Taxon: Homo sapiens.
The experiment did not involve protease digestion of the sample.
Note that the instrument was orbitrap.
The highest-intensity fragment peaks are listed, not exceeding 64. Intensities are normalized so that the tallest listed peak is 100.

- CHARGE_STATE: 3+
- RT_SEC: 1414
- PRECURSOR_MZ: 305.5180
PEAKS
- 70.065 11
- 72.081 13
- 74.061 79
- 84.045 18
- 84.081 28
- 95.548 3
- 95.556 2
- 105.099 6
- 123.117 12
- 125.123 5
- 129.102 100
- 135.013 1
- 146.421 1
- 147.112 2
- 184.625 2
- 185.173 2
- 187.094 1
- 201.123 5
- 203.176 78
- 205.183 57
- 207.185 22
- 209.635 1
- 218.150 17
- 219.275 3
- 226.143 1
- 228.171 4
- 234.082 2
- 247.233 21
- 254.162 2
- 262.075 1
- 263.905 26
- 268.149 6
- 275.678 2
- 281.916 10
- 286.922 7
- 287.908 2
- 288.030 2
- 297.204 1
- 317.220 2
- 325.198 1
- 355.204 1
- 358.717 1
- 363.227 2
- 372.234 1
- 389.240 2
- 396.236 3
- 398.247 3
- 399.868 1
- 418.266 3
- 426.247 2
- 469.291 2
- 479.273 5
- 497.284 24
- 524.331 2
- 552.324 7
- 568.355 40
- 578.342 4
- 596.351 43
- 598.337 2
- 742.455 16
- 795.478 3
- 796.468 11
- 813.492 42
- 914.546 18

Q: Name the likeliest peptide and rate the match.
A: TPRAATVKA
Match confidence: high, 99%
Runners-up: -

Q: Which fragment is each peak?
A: 218.150 is y2, 317.220 is y3, 418.266 is y4, 209.635 is y4++, 358.717 is y7++, 813.492 is y8, 355.204 is b3, 426.247 is b4, 497.284 is b5, 598.337 is b6, 201.123 is y2-NH3, 795.478 is y8-H2O, 796.468 is y8-NH3, 398.247 is y8-H2O++, 479.273 is b5-H2O, 74.061 is a1, 469.291 is a5, 914.546 is parent, 325.198 is int(PRA), 396.236 is int(PRAA), 596.351 is int(PRAATV), 70.065 is immonium P, 72.081 is immonium V, 84.081 is immonium K-NH3

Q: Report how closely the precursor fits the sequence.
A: m/z calculated: 305.5188. Resulting error: -2.6 ppm.

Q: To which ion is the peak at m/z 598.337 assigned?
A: The signal at m/z 598.337 is annotated b6: the first 6 residues (TPRAAT), charge 1+.

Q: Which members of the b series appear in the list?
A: b3, b4, b5 and b6.

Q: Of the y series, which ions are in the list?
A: y2, y3, y4, y7 and y8.